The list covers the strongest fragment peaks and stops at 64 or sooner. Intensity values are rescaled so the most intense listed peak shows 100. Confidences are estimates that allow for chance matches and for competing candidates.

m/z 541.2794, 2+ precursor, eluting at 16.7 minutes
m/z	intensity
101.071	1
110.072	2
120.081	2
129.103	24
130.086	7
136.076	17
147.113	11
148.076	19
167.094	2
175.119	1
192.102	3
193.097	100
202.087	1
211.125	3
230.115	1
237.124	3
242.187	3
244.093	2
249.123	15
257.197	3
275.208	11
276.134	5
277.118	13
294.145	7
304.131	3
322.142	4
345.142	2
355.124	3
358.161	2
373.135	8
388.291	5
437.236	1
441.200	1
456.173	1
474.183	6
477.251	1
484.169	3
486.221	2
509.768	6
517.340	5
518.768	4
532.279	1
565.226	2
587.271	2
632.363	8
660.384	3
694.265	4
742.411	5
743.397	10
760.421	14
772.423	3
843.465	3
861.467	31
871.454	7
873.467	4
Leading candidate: (+57.02)-YTQDEIKK
Assignment confidence: 80%
Could also be: none in contention
Fragment matches:
m/z 147.113: y1
m/z 275.208: y2
m/z 388.291: y3
m/z 517.340: y4
m/z 632.363: y5
m/z 760.421: y6
m/z 861.467: y7
m/z 322.142: b2
m/z 565.226: b4
m/z 694.265: b5
m/z 129.103: y1-H2O
m/z 130.086: y1-NH3
m/z 257.197: y2-H2O
m/z 742.411: y6-H2O
m/z 743.397: y6-NH3
m/z 843.465: y7-H2O
m/z 304.131: b2-H2O
m/z 193.097: a1
m/z 294.145: a2
m/z 532.279: precursor-H2O++
m/z 230.115: int TQ
m/z 242.187: int IK
m/z 244.093: int QD
m/z 345.142: int TQD
m/z 355.124: int QDE-H2O
m/z 358.161: int DEI
m/z 373.135: int QDE
m/z 474.183: int TQDE
m/z 486.221: int QDEI
m/z 101.071: imm(Q)
m/z 136.076: imm(Y)

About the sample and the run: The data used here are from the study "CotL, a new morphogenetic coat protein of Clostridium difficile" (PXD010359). Source species: Clostridioides difficile 630. Sample conditions: strain: 630; material: spores; extract: total spore proteins, urea 8 M. The peptides result from digestion with trypsin. Mass spectrometer: Q Exactive HF. Fragmentation method: HCD.